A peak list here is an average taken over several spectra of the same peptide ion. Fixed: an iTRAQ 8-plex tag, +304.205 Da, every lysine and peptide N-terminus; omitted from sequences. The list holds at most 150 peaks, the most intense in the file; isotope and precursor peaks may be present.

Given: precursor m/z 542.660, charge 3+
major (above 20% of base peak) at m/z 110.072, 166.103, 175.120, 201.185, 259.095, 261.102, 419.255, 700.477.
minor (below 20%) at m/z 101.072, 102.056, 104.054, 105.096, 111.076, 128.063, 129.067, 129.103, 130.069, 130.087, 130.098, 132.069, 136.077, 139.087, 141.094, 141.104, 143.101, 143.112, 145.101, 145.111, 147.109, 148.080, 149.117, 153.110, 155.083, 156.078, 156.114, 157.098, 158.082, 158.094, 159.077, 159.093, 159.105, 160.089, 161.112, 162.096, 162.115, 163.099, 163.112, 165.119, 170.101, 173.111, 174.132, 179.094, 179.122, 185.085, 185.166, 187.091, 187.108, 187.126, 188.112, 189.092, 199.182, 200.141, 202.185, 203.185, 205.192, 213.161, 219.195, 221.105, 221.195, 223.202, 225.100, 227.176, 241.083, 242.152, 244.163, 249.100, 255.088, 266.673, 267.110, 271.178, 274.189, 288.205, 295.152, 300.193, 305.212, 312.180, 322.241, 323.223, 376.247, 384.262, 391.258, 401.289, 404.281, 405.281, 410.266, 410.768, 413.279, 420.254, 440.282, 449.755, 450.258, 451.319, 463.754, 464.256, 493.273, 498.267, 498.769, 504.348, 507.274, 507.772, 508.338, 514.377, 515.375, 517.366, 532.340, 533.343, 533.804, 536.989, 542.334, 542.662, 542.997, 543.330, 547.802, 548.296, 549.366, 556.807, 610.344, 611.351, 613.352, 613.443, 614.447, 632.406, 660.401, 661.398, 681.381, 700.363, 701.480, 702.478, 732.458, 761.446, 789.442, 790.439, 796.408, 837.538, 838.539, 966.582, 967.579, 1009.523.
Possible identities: {"NLQEHSVILIR": 0.99}
PTMs: only the fixed ones
Backbone bonds with an ion: 10 of 10
From protein: Small ribosomal subunit protein uS12 (rpsL, P0A7S3)
Residues: 73-83
Order not fixed by the main ion series: none
Assigned peaks:
  101.07 immonium Q
  102.06 immonium E
  110.07 immonium H
  111.08 immonium H 13C
  158.09 y1-17
  175.12 y1
  185.17 int. VI-28
  187.11 int. SV
  199.18 int. IL-28
  213.16 int. VI
  225.10 int. HS
  227.18 int. IL
  242.15 int. LQ
  249.10 int. EH-18
  267.11 int. EH
  271.18 y2-17
  288.21 y2
  300.19 int. SVI
  305.21 cleaved tag
  384.26 y3-17
  391.26 a1
  401.29 y3
  410.27 y7-18^2
  410.77 y7-18^2 13C
  413.28 int. SVIL
  419.26 b1
  420.25 b1 13C
  463.75 b5^2
  464.26 b5^2 13C
  498.27 b6-18^2
  498.77 b6-18^2 13C
  504.35 a2
  507.27 b6^2
  507.77 b6^2 13C
  514.38 y4
  515.38 y4 13C
  532.34 b2
  533.34 b2 13C
  536.99 p-17^3
  542.66 p^3
  543.00 p^3 13C
  543.33 p^3 13C2
  548.30 b7-17^2
  556.81 b7^2
  613.35 b8^2
  613.44 y5
  614.45 y5 13C
  632.41 a3
  660.40 b3
  661.40 b3 13C
  700.48 y6
  701.48 y6 13C
  702.48 y6 13C2
  761.45 a4
  789.44 b4
  790.44 b4 13C
  837.54 y7
  838.54 y7 13C
  966.58 y8
  967.58 y8 13C

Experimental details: The sample was taken from Escherichia coli. The method of fragmentation was HCD.